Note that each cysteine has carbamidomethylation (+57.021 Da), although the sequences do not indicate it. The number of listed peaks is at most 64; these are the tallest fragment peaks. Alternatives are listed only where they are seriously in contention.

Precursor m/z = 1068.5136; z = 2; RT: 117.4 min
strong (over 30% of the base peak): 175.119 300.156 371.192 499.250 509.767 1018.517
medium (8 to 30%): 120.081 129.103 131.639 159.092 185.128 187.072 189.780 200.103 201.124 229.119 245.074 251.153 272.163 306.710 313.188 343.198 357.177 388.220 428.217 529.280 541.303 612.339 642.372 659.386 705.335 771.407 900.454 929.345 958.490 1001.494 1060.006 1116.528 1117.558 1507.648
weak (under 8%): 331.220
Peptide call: ADLAQLDEFDTEELTNRR
Reliability: 99%
Chemical formula: C89H142N26O35
Monoisotopic mass: 2135.0131 Da
Mass error: -0.2 ppm
Explained intensity: 81%
Bond coverage: 10 of 17
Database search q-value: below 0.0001
Protein match: Acetyl-coenzyme A carboxylase carboxyl transferase subunit alpha (accA_1, A0A1Z1SSQ4)
Protein's organism: Proteus mirabilis
Observed mass: 2135.013 Da
Fragment ions:
- 120.08: imm F
- 175.12: y1
- 185.13: internal LA
- 187.07: b2
- 200.10: internal AQ
- 201.12: internal DL-CO
- 229.12: internal DL
- 272.16: a3
- 300.16: b3
- 313.19: internal LAQ
- 331.22: y2
- 343.20: a4
- 357.18: internal QLD
- 371.19: b4
- 428.22: internal DLAQ
- 499.25: b5
- 529.28: y4-NH3
- 612.34: b6
- 642.37: y5-NH3
- 659.39: y5
- 705.34: y11 2+
- 771.41: y6-NH3
- 900.45: y7-NH3
- 1001.49: y8-NH3
- 1018.52: y8
- 1060.01: p-NH3 2+
- 1116.53: y9-NH3
- 1507.65: y12-NH3

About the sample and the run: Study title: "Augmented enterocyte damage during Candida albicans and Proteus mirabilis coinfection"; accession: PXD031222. The study covers Candida albicans and Proteus mirabilis HI4320. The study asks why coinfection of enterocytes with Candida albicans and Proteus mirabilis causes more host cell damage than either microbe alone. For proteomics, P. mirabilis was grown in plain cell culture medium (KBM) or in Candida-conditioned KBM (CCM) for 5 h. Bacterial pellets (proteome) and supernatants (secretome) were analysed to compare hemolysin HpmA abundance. Proteins were digested with trypsin. Measurements were performed with Q Exactive HF as the instrument.